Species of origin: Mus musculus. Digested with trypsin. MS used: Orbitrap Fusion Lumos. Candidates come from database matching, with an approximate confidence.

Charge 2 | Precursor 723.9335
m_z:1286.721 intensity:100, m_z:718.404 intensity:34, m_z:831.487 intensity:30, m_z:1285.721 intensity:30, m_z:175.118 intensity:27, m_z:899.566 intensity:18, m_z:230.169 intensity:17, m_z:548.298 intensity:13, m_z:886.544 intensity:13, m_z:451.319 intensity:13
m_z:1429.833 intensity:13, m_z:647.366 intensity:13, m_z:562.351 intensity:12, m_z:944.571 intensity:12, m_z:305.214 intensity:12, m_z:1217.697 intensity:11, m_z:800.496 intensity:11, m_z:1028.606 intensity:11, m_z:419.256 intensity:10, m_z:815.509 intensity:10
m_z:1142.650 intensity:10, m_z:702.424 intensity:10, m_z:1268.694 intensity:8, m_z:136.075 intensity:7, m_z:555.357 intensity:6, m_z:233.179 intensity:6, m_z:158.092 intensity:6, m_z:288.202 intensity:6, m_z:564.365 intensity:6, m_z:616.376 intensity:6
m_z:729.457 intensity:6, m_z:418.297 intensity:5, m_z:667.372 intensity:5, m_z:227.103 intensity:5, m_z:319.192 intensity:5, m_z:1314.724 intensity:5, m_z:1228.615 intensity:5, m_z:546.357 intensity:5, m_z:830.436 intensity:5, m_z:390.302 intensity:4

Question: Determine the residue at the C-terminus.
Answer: Residue: arginine (R).

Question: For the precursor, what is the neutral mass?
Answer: The m/z less the proton mass (1.00728), all multiplied by 2, is 1445.852 Da.

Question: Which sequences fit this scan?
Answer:
1) [TMTpro]-NEVAILQSLR (99%)

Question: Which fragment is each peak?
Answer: 158.092: y(1)-NH3 | 175.118: y(1) | 288.202: y(2) | 305.214: tag ion | 419.256: b(1) | 548.298: b(2) | 616.376: y(5) | 647.366: b(3) | 718.404: b(4) | 729.457: y(6) | 800.496: y(7) | 831.487: b(5) | 899.566: y(8) | 944.571: b(6) | 1028.606: y(9)

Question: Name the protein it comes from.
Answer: Serine/threonine-protein kinase D2 (Prkd2, Q8BZ03), residues 598 to 607.

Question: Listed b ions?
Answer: b1, b2, b3, b4, b5 and b6.

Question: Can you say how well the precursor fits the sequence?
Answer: A theoretical m/z of 723.9336 puts the error at -0.2 ppm.

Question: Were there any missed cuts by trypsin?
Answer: None were missed.